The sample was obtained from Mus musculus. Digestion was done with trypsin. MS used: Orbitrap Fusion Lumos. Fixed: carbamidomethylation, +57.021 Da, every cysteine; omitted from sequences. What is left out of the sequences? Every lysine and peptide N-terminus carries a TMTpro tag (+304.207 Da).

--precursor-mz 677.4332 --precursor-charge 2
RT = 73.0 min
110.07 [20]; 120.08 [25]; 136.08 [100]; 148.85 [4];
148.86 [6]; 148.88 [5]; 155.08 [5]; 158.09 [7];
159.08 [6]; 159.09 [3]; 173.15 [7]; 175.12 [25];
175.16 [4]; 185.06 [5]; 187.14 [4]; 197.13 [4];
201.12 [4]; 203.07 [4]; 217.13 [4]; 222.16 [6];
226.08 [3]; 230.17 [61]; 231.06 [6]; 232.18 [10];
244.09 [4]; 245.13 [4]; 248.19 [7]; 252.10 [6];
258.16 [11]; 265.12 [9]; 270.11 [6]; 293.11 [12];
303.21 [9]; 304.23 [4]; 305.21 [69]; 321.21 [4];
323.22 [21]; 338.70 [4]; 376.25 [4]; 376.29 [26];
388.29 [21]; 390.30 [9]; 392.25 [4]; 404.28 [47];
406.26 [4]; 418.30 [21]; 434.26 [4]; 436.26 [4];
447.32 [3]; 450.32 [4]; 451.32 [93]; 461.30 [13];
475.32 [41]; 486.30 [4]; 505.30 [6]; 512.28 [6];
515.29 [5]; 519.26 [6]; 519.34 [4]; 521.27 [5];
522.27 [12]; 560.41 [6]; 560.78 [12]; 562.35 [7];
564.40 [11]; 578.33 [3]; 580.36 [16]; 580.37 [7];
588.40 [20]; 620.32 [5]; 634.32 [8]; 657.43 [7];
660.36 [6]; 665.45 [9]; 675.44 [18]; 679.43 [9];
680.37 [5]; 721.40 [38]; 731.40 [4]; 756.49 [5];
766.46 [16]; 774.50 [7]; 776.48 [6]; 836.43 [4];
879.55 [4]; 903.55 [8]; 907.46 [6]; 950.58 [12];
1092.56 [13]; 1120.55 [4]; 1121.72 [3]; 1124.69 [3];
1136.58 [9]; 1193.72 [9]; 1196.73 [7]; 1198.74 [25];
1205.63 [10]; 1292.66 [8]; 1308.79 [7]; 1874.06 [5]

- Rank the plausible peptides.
  - VAISVEK	almost certain, 99%

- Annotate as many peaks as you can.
  451.32: y1
305.21: whole tag
404.28: b1
475.32: b2
376.29: a1
588.40: b3
675.44: b4
580.36: y2
766.46: y4
950.58: y6
679.43: y3
903.55: b6
774.50: b5
562.35: y2-H2O
657.43: b4-H2O
560.41: a3
756.49: b5-H2O
879.55: y5
447.32: a2
Probably mixed in: KSPTVADFSAQIR (3+, m/z 676.73): y1 175.12, y6 721.40, y7 836.43, y8 907.46, b5 1121.72